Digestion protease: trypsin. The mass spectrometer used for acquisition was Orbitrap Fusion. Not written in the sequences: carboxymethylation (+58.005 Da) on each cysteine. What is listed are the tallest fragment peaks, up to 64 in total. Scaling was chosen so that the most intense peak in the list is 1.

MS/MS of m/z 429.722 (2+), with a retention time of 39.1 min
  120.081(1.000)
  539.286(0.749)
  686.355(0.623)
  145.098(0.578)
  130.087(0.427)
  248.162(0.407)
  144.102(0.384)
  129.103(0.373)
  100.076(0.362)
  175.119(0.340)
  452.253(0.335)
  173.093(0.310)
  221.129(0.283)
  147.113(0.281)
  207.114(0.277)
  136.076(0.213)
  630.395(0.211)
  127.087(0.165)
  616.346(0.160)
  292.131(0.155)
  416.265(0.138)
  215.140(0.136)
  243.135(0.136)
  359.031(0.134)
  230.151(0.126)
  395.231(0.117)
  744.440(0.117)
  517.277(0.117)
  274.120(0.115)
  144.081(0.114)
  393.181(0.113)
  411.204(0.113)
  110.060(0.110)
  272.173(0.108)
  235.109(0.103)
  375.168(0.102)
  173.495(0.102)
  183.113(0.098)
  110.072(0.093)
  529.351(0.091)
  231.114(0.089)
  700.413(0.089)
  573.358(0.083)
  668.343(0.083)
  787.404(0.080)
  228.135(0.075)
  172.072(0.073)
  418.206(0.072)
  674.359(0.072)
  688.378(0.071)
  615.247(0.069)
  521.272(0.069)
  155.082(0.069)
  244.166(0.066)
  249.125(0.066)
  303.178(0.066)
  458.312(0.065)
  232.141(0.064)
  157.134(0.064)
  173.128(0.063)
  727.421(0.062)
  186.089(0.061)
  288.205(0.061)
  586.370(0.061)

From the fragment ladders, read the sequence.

The precursor appears at m/z 429.722 with charge 2+; its neutral mass is 857.429 Da.

We read the y series from the C-terminus, starting from water plus a proton (19.018):
y1 147.113: +128.095 = K
y2 248.162: +101.049 = T
y3 395.231: +147.069 = F
y4 452.253: +57.022 = G
y5 539.286: +87.033 = S
y6 686.355: +147.069 = F
y7 787.404: +101.049 = T
From: last y ion; to: whole peptide (MH+); difference: 71.03 = A

The match is ATFSGFTK (calculated mass 857.428 Da).

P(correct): 99%
Fragment annotation:
147.113	y1
248.162	y2
395.231	y3
452.253	y4
539.286	y5
686.355	y6
787.404	y7
173.093	b2
129.103	y1-18
130.087	y1-17
230.151	y2-18
521.272	y5-18
668.343	y6-18
155.082	b2-18
145.098	a2
207.114	int. FS-28
221.129	int. TF-28
231.114	int. TF-18
235.109	int. FS
249.125	int. TF
274.120	int. FSG-18
292.131	int. FSG
393.181	int. TFSG
120.081	Imm-F
Further peaks fit a co-eluting peptide: LNTLLQR [z=2] - y1 175.119, b2 228.135, y2 303.178, y3 416.265, y4 529.351, y5 630.395, y6 744.440